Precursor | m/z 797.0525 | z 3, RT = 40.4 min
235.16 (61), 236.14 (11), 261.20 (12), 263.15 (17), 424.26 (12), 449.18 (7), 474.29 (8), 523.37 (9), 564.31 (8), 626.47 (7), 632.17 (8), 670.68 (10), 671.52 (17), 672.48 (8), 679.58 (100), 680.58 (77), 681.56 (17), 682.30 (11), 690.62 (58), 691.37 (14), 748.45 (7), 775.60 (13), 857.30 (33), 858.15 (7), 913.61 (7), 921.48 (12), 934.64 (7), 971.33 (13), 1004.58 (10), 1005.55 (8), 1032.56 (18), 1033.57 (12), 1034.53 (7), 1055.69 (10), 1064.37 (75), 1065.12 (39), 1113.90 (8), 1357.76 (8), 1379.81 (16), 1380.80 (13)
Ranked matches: unknown
Neutral mass: 2388.136 Da

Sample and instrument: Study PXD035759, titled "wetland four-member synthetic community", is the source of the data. The sample was digested using trypsin. Acquisition details: instrument LTQ Orbitrap Elite, fragmentation HCD. Fragment tolerance: 0.5 m/z.